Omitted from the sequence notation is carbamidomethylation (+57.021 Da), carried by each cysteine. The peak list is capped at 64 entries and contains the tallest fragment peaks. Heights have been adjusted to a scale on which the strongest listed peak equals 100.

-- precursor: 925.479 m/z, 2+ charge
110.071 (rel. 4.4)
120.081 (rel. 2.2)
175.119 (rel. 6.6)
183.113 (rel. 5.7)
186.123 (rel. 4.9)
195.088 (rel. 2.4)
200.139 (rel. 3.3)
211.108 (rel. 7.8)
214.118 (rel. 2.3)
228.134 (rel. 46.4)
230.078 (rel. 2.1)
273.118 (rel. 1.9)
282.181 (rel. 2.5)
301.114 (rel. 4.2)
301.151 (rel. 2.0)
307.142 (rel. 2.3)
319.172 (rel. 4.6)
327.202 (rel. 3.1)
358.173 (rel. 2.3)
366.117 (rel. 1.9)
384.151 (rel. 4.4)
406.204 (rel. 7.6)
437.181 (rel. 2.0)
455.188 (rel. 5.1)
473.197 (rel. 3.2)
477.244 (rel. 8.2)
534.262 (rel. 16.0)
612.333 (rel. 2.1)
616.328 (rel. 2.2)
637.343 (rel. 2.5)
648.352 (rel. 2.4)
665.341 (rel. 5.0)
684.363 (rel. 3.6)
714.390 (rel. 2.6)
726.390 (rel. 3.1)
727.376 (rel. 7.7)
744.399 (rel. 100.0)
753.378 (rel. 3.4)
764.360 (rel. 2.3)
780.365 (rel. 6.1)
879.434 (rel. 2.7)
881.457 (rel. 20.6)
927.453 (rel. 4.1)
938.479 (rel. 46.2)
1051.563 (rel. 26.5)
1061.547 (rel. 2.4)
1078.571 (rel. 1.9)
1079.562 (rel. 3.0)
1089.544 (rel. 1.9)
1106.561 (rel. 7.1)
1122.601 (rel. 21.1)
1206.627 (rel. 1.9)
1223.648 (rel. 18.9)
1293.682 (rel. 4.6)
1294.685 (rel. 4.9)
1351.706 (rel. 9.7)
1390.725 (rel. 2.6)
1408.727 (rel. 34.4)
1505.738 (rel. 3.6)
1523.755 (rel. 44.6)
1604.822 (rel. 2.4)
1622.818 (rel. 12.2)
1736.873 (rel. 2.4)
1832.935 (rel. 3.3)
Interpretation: LNVN[Deamidated]GGATALGHPLGASGSR
Match probability: 99%
Formula: C77H128N26O27
Calculated monoisotopic mass: 1848.9442 Da
Explained intensity: 86%
Bond coverage: 17 of 19
Neutral mass: 1848.943 Da
Stretches of unproven order: P13-L14, G18-S19
Fragment assignments:
744.399 → y8
228.134 → b2
938.479 → y10
1523.755 → y17
1408.727 → y16
1051.563 → y11
1122.601 → y12
881.457 → y9
1223.648 → y13
534.262 → y6
1622.818 → y18
1351.706 → y15
477.244 → y5
211.108 → b2-NH3
727.376 → y8-NH3
406.204 → y4
1106.561 → b12
175.119 → y1
1294.685 → y14
186.123 → internal NV-CO
319.172 → y3
110.071 → immonium H
301.114 → internal N[Deamidated]GGA
1505.738 → y17-H2O
753.378 → y17-H2O++
200.139 → a2
327.202 → b3
726.390 → y8-H2O
1390.725 → y16-H2O
1736.873 → y19
1604.822 → y18-H2O
195.088 → internal GH
214.118 → internal NV
612.333 → y13++
230.078 → internal N[Deamidated]GG
301.151 → internal GATA
273.118 → internal GASG
1206.627 → y13-NH3
1078.571 → a12

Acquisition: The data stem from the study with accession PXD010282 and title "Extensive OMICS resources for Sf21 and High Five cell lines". Organisms in this study: Spodoptera frugiperda and Trichoplusia ni. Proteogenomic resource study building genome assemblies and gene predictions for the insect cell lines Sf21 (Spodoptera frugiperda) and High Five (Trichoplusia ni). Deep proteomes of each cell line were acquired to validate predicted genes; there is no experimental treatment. Conditions of this sample: strain: Sf21; material: cells; extract: tryptic peptides, high pH reversed-phase prefractionated; method: MaxQuant Andromeda peak list, HCD FTMS. Digestion enzyme: trypsin. Fragment peaks have been charge-reduced to 1+ wherever their charge could be determined.